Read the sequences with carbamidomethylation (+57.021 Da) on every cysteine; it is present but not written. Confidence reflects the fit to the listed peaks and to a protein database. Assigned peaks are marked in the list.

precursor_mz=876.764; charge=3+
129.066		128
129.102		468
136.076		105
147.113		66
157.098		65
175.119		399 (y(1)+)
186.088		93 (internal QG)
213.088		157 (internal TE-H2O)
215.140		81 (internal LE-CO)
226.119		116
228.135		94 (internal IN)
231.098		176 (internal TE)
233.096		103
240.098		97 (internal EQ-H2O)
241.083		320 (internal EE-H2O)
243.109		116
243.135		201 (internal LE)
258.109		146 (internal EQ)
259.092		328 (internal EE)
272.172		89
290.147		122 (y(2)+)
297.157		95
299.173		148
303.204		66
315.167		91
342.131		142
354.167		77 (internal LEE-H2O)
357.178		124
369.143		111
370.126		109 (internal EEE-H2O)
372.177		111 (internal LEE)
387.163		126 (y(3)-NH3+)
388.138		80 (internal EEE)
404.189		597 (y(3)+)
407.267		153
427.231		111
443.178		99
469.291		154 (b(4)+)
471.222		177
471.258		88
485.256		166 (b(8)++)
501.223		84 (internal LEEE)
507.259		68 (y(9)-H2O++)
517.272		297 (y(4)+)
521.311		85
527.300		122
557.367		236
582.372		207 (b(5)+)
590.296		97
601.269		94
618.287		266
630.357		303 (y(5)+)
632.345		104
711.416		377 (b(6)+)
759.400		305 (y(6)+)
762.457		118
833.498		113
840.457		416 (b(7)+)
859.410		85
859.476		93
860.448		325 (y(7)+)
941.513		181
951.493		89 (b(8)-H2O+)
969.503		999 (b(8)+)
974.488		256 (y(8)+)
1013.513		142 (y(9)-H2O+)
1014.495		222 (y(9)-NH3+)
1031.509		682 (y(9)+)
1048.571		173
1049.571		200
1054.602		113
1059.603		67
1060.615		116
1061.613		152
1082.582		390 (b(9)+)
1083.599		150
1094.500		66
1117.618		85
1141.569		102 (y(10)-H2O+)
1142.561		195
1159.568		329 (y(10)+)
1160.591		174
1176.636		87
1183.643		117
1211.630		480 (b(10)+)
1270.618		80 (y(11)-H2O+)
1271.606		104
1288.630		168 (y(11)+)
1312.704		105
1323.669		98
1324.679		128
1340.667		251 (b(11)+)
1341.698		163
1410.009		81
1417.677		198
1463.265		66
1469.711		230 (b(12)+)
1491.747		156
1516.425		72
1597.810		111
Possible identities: {"RIAQLEEELEEEQGNTELINDR": 0.99}
Mods: none
Monoisotopic mass: 2627.2675 Da
Intensity explained: 59%
Cleavages seen: 18 of 21
Taxon: Homo sapiens
Order taken from the database: R1-Q4

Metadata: Organism of origin: Homo sapiens. The sample: clinical group: histologically normal; time: adult; material: monocytes; extract: basic reversed-phase peptide fractionation; method: basic reversed-phase fractionation, LTQ Orbitrap Elite; fraction: 15. Fragmentation type: HCD.